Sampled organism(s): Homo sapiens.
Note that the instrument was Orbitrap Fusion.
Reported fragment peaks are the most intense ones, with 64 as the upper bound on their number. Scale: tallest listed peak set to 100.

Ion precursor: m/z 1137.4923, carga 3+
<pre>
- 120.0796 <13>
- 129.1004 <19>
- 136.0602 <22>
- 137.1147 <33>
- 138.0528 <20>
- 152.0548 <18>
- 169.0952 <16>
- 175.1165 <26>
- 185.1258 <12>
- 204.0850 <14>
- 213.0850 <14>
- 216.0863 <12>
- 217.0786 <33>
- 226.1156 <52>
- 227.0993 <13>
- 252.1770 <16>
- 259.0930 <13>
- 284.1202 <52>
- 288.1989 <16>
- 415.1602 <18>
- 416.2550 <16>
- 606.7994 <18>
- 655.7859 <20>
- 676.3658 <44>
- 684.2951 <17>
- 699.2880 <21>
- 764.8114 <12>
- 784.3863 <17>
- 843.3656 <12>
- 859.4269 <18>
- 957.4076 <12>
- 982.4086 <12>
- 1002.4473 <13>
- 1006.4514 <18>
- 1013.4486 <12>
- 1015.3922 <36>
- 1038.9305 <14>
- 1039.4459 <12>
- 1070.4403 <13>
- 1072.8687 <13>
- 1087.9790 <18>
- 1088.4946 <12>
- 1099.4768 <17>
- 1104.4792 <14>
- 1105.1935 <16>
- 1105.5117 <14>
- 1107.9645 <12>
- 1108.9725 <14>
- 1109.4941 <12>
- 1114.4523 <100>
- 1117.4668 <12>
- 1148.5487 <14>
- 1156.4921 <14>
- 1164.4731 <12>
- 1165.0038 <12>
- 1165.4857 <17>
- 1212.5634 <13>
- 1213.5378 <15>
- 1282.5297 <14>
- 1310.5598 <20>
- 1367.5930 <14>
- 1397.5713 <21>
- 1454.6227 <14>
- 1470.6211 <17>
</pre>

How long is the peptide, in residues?
A total of 31 residues.

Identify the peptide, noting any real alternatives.
NNVGERDDDVPADMVAEESGPGAQNS[Phospho]PYQLR
Reliability: 0.99
Alternative assignments: none in contention

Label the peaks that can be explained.
169.0952 is int PA, 175.1165 is y1+, 217.0786 is int ES, 226.1156 is int PGA, 259.0930 is int EE, 284.1202 is int PAD, 288.1989 is y2+, 415.1602 is int PADM, 416.2550 is y3+, 606.7994 is y11-H3PO4++, 655.7859 is y11++, 676.3658 is y5+, 684.2951 is y12++, 699.2880 is b13++, 764.8114 is b14++, 843.3656 is y6+, 859.4269 is y7-H3PO4+, 957.4076 is y7+, 1015.3922 is b9+, 1114.4523 is b10+, 1156.4921 is y9+, 1213.5378 is y10+, 1282.5297 is b12+, 1310.5598 is y11+, 1367.5930 is y12+, 1397.5713 is b13+, 1454.6227 is y13+

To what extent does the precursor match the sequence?
The m/z calculates to 1137.4912, so the error is +1.0 ppm.

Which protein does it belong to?
F-box only protein 11 (FBXO11, Q86XK2), residues 72 to 102.

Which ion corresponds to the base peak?
m/z 1114.4523 corresponds to b10+, i.e. the first 10 residues (NNVGERDDDV), charge 1+.

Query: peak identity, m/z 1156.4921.
Ion: y9+. m/z: 1156.4921. Corresponds to the last 9 residues (AQNSPYQLR), charge 1+.